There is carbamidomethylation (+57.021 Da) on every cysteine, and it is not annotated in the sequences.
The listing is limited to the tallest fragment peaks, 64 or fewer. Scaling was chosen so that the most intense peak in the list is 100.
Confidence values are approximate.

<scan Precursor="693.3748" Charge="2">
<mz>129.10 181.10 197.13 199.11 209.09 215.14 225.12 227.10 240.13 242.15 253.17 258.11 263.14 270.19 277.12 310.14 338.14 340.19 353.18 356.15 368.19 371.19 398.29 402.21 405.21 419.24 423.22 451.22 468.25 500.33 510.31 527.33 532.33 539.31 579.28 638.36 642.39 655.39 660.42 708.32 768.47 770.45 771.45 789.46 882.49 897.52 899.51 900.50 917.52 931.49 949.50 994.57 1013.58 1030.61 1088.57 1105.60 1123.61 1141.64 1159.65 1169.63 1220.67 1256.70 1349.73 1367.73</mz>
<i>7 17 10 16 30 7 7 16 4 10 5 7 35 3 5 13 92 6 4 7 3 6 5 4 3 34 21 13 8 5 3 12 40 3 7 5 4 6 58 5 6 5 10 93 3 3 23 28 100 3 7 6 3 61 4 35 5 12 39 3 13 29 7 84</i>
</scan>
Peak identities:
mz,ion
199.11,a_2
209.09,b_2-H2O
227.10,b_2
242.15,int(LQ)
258.11,int(QE)
263.14,y_2
270.19,int(LR)
338.14,b_3-H2O
340.19,int(PEL)
353.18,int(ELQ-H2O)
356.15,b_3
371.19,int(ELQ)
398.29,int(KLR)
402.21,y_3-NH3
419.24,y_3
451.22,b_4-H2O
468.25,int(PELQ)
527.33,int(EKLR)
532.33,y_4
579.28,b_5-H2O
660.42,y_5
708.32,b_6-H2O
771.45,y_6-H2O
789.46,y_6
899.51,y_7-H2O
900.50,y_7-NH3
917.52,y_7
949.50,b_8-H2O
1013.58,y_8-NH3
1030.61,y_8
1105.60,b_9-H2O
1123.61,b_9
1141.64,y_9-H2O
1159.65,y_9
1220.67,b_10
1256.70,y_10
Top candidate: EPELQEKLRPF
Estimated confidence: 0.99
Molecular formula: C63H100N16O19; Error: -0.0 ppm; Explained intensity: 78%; Protein: Inositol-3-phosphate synthase (inos-1, G5ED01); Residues: 165-175; Observed mass: 1384.735 Da; Stretches of unproven order: none

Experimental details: Sampled organism(s): Caenorhabditis elegans. Recorded for this sample: strain: syp-4::ha(ie29); gfp::cosa-1(meIs8); genotype: HA-tagged SYP-4, GFP-tagged COSA-1; material: meiotic nuclei from germline; time: young adult (48 hours after L1); medium: peptone-enriched nematode growth medium with E. coli OP50; treatment: bait: anti-HA antibody (SYP-4::HA); extract: anti-HA immunoprecipitation, in-gel digestion. Proteins were proteolysed with chymotrypsin.